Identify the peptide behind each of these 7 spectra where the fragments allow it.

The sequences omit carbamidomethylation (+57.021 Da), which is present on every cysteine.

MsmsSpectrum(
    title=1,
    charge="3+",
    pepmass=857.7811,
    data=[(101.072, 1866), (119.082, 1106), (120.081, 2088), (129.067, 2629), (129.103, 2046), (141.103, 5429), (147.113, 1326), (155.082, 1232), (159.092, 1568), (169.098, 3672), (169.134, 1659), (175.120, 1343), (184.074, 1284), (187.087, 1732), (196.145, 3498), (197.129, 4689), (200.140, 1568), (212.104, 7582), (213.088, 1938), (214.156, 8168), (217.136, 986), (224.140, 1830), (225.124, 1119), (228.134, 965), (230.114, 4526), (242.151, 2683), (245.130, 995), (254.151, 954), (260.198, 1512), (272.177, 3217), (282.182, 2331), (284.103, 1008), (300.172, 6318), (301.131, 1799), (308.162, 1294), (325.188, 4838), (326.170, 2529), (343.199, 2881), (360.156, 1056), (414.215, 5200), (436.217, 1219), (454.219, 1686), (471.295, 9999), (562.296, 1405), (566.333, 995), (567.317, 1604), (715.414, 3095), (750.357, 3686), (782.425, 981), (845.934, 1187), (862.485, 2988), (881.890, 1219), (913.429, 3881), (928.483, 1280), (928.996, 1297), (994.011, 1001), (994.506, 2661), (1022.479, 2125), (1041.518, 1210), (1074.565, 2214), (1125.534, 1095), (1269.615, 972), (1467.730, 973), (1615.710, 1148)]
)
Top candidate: QITQ[+0.9840]LMGGVDRSPLPDFPFPNIK
Conf.: 30%
Other possibilities: QITQLMGGVDR[+0.9840]SPLPDFPFPNIK, probability 15%; QITQLMGGVDRSPLPDFPFPNIK selected as M+1, probability 15%; another sequence or form, probability 40%
Explained peaks for the first candidate: {"147.113": "y1 +K", "260.198": "y2 +I", "471.295": "y4 +PN", "715.414": "y6 +PF", "862.485": "y7 +F", "1074.565": "y9 +PD", "928.483": "y17^2", "994.011": "y18^2 +M", "242.151": "b2 +QI", "343.199": "b3 +T", "129.103": "y1-H2O", "224.140": "b2-H2O", "225.124": "b2-NH3", "325.188": "b3-H2O", "326.170": "b3-NH3", "567.317": "b5-H2O", "101.072": "a1", "214.156": "a2", "360.156": "internal-PDF", "120.081": "F immonium"}

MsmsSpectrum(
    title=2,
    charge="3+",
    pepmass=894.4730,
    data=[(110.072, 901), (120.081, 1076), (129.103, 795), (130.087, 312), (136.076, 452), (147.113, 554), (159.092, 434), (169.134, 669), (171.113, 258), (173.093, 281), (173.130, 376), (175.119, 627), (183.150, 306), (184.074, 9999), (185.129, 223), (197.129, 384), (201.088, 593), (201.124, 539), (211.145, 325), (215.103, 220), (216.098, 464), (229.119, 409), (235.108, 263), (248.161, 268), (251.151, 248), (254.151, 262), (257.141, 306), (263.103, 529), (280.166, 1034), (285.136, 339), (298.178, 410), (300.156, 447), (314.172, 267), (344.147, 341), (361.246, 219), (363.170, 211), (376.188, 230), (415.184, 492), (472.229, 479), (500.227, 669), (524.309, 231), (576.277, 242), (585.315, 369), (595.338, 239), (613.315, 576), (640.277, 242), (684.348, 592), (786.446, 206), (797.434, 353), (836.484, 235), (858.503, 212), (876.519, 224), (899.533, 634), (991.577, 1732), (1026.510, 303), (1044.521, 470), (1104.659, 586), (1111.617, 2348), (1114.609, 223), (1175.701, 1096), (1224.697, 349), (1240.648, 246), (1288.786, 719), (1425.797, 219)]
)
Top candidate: GTIEKAEDLSPVTVADFAIQAYLTK selected as M+1
Conf.: 90%
Modifications: none
Explained peaks: {"147.113": "y1 +K", "248.161": "y2 +T", "361.246": "y3 +L", "524.309": "y4 +Y", "595.338": "y5 +A", "298.178": "y5^2", "836.484": "y7 +IQ", "585.315": "y10^2 +DFA", "1044.521": "b10", "1240.648": "b12 +PV", "129.103": "y1-H2O", "130.087": "y1-NH3", "254.151": "b3-H2O", "1026.510": "b10-H2O", "120.081": "F immonium", "136.076": "Y immonium"}

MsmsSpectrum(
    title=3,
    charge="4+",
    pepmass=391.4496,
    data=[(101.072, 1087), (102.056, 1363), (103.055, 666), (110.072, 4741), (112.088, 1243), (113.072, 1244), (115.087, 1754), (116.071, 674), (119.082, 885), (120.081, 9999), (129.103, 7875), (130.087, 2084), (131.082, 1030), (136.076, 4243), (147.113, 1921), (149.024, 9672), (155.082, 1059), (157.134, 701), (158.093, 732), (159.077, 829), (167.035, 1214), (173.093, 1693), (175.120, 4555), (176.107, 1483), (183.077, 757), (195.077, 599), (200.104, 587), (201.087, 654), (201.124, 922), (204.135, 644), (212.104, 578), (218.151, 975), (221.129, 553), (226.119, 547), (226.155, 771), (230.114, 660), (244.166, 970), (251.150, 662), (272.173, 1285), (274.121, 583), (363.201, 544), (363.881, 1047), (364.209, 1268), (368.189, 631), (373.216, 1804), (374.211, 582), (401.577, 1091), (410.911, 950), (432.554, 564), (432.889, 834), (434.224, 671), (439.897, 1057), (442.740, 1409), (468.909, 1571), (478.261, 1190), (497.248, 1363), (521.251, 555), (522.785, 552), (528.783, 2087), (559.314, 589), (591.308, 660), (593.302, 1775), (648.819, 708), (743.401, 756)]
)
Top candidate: FTQETAHRVETSR selected as M+1
Conf.: 99%
Modifications: none
Explained peaks: {"175.120": "y1 +R", "363.201": "y3 +TS", "591.308": "y5 +VE", "374.211": "y6^2 +R", "442.740": "y7^2 +H", "478.261": "y8^2 +A", "528.783": "y9^2 +T", "593.302": "y10^2 +E", "158.093": "y1-NH3", "434.224": "y7-NH3^2", "648.819": "y11-NH3^2", "221.129": "a2", "101.072": "Q immonium", "102.056": "E immonium", "110.072": "H immonium", "112.088": "R-NH3 immonium", "120.081": "F immonium"}

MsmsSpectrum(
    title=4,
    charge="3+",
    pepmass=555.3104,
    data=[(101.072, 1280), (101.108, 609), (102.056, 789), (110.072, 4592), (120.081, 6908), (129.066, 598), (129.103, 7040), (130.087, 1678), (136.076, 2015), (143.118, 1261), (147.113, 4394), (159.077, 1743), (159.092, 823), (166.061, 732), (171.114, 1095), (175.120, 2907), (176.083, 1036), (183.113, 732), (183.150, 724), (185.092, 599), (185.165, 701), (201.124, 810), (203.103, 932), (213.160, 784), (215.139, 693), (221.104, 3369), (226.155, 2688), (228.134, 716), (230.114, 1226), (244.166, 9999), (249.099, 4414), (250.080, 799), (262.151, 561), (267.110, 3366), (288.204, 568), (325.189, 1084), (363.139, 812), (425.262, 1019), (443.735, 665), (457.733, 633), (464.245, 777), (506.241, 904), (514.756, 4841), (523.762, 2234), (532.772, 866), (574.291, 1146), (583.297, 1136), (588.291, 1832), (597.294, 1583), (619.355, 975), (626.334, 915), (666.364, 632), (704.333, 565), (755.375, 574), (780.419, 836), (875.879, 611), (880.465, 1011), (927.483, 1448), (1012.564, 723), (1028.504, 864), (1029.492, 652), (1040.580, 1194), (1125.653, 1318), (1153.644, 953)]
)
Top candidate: EHNGQRPINFLLPK selected as M+1
Conf.: 90%
Modifications: none
Explained peaks: {"147.113": "y1 +K", "244.166": "y2 +P", "267.110": "b2 +EH", "523.762": "b9^2", "597.294": "b10^2 +F", "129.103": "y1-H2O", "130.087": "y1-NH3", "226.155": "y2-H2O", "249.099": "b2-H2O", "363.139": "b3-H2O", "704.333": "b6-H2O", "457.733": "b8-H2O^2", "1028.504": "b9-H2O", "1029.492": "b9-NH3", "514.756": "b9-H2O^2", "588.291": "b10-H2O^2", "102.056": "a1", "228.134": "internal-IN", "325.189": "internal-PIN", "101.072": "Q immonium", "101.108": "K immonium", "110.072": "H immonium", "120.081": "F immonium"}

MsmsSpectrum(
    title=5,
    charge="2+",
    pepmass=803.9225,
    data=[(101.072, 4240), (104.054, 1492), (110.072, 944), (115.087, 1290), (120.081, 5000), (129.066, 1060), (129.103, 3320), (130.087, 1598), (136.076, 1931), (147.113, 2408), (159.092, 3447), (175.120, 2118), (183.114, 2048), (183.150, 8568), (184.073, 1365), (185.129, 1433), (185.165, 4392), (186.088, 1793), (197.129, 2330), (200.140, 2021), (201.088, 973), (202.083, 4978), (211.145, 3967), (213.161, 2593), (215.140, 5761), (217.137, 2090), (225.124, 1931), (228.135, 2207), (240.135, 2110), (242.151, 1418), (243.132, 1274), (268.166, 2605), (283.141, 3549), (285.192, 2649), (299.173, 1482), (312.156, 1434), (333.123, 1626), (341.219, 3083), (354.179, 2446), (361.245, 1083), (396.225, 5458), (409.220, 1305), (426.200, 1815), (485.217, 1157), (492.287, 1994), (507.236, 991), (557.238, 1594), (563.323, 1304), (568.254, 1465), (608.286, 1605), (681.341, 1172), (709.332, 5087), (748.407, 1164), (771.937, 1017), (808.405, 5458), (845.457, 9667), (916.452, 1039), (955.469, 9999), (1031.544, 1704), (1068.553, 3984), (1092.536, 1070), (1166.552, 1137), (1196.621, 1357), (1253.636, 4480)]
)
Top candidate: LVQVGDWGTFQVEK selected as M+1
Conf.: 50%
Other possibilities: KPSATMFAFASRHR, probability 10%; another sequence or form, probability 40%
The evidence is split between these peptides.
Explained peaks for the first candidate: {"147.113": "y1 +K", "1166.552": "y10", "213.161": "b2 +LV", "341.219": "b3 +Q", "129.103": "y1-H2O", "130.087": "y1-NH3", "185.165": "a2", "101.072": "Q immonium", "120.081": "F immonium", "159.092": "W immonium"}

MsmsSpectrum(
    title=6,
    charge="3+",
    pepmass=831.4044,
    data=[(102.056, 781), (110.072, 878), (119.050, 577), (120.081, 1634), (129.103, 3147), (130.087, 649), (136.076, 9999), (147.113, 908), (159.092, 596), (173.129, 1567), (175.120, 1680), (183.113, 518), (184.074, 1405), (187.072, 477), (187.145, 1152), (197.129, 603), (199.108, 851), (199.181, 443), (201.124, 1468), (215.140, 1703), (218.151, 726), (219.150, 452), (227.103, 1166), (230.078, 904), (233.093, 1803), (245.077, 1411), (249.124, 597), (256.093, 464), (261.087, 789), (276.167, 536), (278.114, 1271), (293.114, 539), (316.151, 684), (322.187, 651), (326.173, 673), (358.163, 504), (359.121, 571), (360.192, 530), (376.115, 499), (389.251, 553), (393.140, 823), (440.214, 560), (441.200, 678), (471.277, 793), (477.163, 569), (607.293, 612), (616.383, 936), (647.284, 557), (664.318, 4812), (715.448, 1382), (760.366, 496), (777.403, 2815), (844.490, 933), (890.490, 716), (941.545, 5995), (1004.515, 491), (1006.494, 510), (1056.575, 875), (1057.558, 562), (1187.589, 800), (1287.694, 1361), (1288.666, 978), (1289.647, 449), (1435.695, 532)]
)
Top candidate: ITYEGQ[+0.9840]GEEDISLDPEVNLITR
Conf.: 50%
Other possibilities: ITYEGQGEEDISLDPEVNLITR selected as M+1, probability 40%
The 1 Da shift has two readings: isotope or deamidation.
Explained peaks for the first candidate: {"175.120": "y1 +R", "276.167": "y2 +T", "389.251": "y3 +I", "616.383": "y5 +NL", "715.448": "y6 +V", "844.490": "y7 +E", "941.545": "y8 +P", "471.277": "y8^2", "1056.575": "y9 +D", "215.140": "b2 +IT", "197.129": "b2-H2O", "360.192": "b3-H2O", "187.145": "a2", "316.151": "internal-DIS", "326.173": "internal-LDP", "358.163": "internal-EDI", "440.214": "internal-PEVN", "441.200": "internal-DPEV", "102.056": "E immonium", "136.076": "Y immonium"}

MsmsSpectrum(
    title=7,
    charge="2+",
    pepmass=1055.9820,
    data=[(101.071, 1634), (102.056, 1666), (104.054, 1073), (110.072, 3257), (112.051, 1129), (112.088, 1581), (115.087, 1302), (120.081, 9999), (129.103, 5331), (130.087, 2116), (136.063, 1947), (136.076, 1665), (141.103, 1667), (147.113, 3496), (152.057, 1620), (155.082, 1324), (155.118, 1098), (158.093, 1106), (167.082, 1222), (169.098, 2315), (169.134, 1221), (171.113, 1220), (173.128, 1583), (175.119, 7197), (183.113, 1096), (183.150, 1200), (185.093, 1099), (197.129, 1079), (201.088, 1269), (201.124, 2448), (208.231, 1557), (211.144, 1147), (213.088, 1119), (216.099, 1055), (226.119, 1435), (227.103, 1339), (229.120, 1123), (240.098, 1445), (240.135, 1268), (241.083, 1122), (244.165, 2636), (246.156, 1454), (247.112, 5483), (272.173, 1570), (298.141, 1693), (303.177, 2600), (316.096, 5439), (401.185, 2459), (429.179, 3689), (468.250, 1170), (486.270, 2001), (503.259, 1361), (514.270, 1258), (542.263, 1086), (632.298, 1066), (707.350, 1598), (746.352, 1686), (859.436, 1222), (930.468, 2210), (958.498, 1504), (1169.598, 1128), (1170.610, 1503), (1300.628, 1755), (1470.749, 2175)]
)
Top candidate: MDS[+79.9663]LIGLNQQALNEAEQR selected as M+1
Conf.: 99%
Modifications: phosphorylation on S3
Explained peaks: {"175.119": "y1 +R", "303.177": "y2 +Q", "503.259": "y4 +AE", "632.298": "y5 +E", "746.352": "y6 +N", "859.436": "y7 +L", "930.468": "y8 +A", "1300.628": "y11 +NQQ", "707.350": "y12^2 +L", "1470.749": "y13 +G", "158.093": "y1-NH3", "316.096": "b3-H3PO4", "429.179": "b4-H3PO4", "542.263": "b5-H3PO4", "101.071": "Q immonium", "102.056": "E immonium", "104.054": "M immonium", "112.088": "R-NH3 immonium"}

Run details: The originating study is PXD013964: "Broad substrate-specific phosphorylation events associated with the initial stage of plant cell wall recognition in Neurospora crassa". Sample organism: Neurospora crassa. Digestion was done with trypsin. Spectrometer: Q Exactive.